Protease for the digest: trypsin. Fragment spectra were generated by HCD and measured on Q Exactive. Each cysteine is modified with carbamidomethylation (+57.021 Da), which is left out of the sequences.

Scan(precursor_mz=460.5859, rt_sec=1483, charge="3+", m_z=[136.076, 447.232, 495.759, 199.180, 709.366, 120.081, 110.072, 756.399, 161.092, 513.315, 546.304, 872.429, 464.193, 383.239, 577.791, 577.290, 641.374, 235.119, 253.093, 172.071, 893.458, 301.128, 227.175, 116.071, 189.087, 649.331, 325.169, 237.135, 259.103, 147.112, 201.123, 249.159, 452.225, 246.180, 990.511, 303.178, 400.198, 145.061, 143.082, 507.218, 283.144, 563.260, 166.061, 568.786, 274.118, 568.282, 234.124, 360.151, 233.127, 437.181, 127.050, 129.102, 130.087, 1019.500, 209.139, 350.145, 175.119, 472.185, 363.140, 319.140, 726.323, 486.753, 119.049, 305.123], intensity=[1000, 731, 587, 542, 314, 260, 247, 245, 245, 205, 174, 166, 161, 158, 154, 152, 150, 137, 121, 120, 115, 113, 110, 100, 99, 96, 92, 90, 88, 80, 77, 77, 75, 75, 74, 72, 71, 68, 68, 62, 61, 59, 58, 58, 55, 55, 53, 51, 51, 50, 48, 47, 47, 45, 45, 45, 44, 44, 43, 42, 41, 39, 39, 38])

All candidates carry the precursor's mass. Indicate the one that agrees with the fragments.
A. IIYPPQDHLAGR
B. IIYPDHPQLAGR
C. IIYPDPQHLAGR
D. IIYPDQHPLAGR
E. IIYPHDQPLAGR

E, that is, IIYPHDQPLAGR. Ion matches (b and y): 8 for A, 9 for B, 8 for C, 9 for D and 11 for E.

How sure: 0.99
Fragment matches: 136.08 -> imm(Y) | 447.23 -> y8++ | 495.76 -> y9++ | 199.18 -> a2 | 110.07 -> imm(H) | 756.40 -> y7 | 513.32 -> y5 | 577.79 -> y10++ iso1 | 577.29 -> y10++ | 641.37 -> y6 | 235.12 -> int PH | 253.09 -> int HD | 893.46 -> y8 | 227.18 -> b2 | 990.51 -> y9 | 303.18 -> y3 | 568.79 -> y10-H2O++ iso1 | 568.28 -> y10-H2O++ | 350.15 -> int PHD | 175.12 -> y1 | 486.75 -> y9-H2O++